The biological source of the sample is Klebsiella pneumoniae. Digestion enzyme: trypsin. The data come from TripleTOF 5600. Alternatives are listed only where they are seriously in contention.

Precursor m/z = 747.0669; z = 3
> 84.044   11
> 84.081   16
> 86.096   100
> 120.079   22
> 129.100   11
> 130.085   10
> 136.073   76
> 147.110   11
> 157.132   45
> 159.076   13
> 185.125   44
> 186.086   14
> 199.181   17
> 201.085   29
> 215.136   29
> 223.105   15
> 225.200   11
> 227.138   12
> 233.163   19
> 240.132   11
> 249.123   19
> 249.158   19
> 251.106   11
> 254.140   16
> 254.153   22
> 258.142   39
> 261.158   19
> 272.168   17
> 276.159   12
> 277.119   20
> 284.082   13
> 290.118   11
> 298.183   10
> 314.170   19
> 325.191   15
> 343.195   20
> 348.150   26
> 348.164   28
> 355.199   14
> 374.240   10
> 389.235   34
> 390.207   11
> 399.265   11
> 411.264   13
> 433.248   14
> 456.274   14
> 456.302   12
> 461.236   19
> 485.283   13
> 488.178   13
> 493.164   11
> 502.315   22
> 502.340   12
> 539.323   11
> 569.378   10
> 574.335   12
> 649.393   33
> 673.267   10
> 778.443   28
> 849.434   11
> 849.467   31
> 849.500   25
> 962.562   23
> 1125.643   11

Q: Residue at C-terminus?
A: K = lysine.

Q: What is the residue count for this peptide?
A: It contains 21 residues.

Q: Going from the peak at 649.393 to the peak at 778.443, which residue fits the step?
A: The residue mass of glutamate (E) is 129.043, which matches the gap of 129.050.

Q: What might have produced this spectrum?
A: ALITGITGQDGSYLAEFLLEK
ID confidence: 0.99
Other possibilities: n/a

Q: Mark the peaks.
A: 84.044 imm(E-H2O) | 84.081 imm(K-NH3) | 86.096 imm(L/I) | 120.079 imm(F) | 129.100 y1-H2O | 130.085 y1-NH3 | 136.073 imm(Y) | 157.132 a2 | 159.076 internal-TG | 185.125 b2 | 186.086 internal-GQ | 201.085 internal-AE | 233.163 internal-FL-CO | 249.123 internal-EF-CO | 258.142 y2-H2O | 261.158 internal-FL | 276.159 y2 | 277.119 internal-EF | 314.170 internal-LAE | 374.240 internal-FLL | 389.235 y3 | 399.265 b4 | 456.274 b5 | 461.236 internal-LAEF | 502.315 y4 | 649.393 y5 | 778.443 y6 | 849.467 y7 | 962.562 y8